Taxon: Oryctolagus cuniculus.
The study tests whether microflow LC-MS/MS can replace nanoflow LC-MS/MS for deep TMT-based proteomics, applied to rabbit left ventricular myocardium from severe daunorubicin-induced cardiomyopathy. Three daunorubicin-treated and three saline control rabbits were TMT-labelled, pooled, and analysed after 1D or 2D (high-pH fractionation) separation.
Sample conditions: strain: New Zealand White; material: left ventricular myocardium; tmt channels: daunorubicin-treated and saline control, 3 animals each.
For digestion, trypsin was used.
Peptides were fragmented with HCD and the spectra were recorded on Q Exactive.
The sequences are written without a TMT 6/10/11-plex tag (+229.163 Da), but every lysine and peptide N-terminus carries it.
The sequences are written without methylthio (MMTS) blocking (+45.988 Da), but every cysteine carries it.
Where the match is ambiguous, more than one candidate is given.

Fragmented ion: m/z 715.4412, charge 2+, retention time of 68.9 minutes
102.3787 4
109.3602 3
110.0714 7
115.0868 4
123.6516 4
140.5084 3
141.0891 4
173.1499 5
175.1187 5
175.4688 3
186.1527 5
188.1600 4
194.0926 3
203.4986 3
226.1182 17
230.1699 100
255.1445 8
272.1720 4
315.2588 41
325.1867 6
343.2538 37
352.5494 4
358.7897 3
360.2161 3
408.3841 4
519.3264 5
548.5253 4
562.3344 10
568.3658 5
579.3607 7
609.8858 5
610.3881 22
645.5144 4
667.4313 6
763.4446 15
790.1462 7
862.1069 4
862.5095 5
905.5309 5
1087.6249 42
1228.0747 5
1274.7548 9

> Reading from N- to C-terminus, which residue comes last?
The residue is arginine (R).

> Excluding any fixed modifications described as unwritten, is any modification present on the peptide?
Negative.

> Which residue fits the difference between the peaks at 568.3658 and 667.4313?
They sit 99.0655 apart, and that matches valine (V) (residue mass 99.0684).

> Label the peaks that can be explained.
y1 +R = 175.1187; y2 +P = 272.1720; y5 +PPL = 579.3607; y7 +PS = 763.4446; y8 +V = 862.5095; y10 +PQ = 1087.6249; b1 +I = 343.2538; b3 +PQ = 568.3658; b4 +V = 667.4313; y2-NH3 = 255.1445; y5-NH3 = 562.3344; y6-NH3²⁺ = 325.1867; a1 = 315.2588; int. PQ = 226.1182; cleaved tag = 230.1699

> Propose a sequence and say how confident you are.
- IPQVPSPPLPR (confidence 0.99)

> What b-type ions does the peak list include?
b1, b3 and b4.

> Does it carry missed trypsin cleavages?
Count: 0.

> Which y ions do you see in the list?
y1, y2, y5, y7, y8 and y10.

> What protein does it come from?
ADAMTS like 4 (ADAMTSL4, G1SEC6), residues 612 to 622.